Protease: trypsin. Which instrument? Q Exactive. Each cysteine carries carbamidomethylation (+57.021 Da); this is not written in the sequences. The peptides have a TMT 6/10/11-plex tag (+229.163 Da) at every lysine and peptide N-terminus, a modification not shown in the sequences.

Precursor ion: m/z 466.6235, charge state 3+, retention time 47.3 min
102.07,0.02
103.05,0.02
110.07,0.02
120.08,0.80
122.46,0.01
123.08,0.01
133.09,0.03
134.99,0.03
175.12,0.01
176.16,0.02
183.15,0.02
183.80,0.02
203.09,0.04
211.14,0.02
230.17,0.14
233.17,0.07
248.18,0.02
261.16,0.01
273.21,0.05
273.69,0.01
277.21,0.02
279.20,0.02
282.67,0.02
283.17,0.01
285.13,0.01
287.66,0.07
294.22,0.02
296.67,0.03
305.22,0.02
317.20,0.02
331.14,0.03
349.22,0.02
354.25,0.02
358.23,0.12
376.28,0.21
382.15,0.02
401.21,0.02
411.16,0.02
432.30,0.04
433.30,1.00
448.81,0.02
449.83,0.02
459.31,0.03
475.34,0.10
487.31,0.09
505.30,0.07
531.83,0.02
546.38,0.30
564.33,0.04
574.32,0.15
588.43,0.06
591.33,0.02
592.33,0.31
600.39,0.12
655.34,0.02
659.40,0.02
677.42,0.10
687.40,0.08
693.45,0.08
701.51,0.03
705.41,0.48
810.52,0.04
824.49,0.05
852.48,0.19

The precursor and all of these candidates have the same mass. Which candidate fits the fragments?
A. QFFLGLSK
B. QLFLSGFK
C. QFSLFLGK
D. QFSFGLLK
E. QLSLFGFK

Option C.

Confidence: very high, 99%
Peak assignments:
- y1, 376.28
- y2, 433.30
- y3, 546.38
- y3^2, 273.69
- y4, 693.45
- b1, 358.23
- b2, 505.30
- b3, 592.33
- b4, 705.41
- b5, 852.48
- b3-18, 574.32
- b4-18, 687.40
- a3, 564.33
- a4, 677.42
- a5, 824.49
- int. LF-28, 233.17
- int. LF, 261.16
- immonium F, 120.08
- intact tag, 230.17